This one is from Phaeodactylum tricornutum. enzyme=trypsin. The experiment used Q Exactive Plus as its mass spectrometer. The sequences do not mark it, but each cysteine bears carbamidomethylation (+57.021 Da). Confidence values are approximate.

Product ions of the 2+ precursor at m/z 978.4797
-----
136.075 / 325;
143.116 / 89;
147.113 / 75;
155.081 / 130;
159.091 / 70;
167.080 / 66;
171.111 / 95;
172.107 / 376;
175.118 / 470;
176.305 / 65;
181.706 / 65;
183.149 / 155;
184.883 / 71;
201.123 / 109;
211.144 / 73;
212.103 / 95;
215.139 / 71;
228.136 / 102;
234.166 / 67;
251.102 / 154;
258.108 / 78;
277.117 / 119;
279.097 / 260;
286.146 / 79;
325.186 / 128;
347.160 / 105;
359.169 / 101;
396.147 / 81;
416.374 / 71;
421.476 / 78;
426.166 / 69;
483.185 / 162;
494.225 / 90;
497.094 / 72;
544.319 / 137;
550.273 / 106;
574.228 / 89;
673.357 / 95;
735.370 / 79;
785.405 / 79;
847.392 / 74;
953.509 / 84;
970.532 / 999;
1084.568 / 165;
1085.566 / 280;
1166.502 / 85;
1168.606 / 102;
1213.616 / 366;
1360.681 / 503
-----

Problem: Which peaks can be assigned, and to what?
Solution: y1 +R (175.118) | y4 +QLQ (544.319) | y5 +E (673.357) | y8 +PSL (970.532) | y9 +N (1084.568) | y10 +E (1213.616) | y11 +F (1360.681) | b2 +DY (279.097) | b3 +F (426.166) | b4 +G (483.185) | y2-NH3 (286.146) | y8-NH3 (953.509) | a2 (251.102) | internal GL-CO (143.116) | internal GL (171.111) | internal SL (201.123) | internal NP (212.103) | internal EQ (258.108) | internal FE (277.117) | imm Y (136.075)

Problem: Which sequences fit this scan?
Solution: DYFGLFENPSLEQLQR
Estimated confidence: very high

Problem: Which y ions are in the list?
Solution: y1, y4, y5, y8, y9, y10 and y11.

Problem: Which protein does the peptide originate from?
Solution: Uncharacterized protein (PHATRDRAFT_45518, B7FXY6), residues 782 to 797.

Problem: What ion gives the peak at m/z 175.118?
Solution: The ion y1 accounts for m/z 175.118: the last residue (R), charge 1+.

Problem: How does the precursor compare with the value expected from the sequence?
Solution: By calculation the m/z is 978.4785, which means an error of +1.2 ppm.